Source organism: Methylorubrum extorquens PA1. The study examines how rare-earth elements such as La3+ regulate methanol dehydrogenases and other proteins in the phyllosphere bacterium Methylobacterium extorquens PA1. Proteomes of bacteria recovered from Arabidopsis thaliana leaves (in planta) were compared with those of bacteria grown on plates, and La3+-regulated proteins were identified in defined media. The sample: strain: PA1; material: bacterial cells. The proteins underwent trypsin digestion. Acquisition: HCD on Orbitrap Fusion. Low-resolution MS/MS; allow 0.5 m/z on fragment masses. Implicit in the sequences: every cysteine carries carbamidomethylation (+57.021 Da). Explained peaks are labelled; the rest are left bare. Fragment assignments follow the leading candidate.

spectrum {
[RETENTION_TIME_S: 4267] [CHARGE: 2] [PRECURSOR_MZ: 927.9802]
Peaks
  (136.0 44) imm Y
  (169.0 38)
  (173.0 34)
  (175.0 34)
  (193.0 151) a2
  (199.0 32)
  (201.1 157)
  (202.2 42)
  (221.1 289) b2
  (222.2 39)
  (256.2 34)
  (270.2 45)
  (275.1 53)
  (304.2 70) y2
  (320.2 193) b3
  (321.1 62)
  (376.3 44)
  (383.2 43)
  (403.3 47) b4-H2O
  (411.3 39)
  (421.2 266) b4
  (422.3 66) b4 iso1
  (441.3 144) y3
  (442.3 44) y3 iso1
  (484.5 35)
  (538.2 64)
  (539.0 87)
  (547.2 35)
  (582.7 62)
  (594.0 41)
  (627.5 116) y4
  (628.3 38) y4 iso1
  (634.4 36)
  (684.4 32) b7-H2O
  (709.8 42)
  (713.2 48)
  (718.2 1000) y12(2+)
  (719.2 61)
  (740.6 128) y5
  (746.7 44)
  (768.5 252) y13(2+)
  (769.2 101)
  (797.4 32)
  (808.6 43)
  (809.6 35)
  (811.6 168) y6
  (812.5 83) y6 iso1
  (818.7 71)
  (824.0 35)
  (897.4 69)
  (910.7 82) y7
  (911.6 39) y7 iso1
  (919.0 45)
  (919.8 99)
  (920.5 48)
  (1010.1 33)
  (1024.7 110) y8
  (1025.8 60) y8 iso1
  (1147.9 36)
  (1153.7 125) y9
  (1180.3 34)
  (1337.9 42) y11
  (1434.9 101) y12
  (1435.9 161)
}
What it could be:
* GYVTPALENVALWHER, near certain
PTMs: none
Monoisotopic mass: 1853.9424 Da
Precursor error: +1.8 ppm
Explained intensity: 64%
Bond coverage: 12 of 15
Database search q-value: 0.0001
Observed mass: 1853.946 Da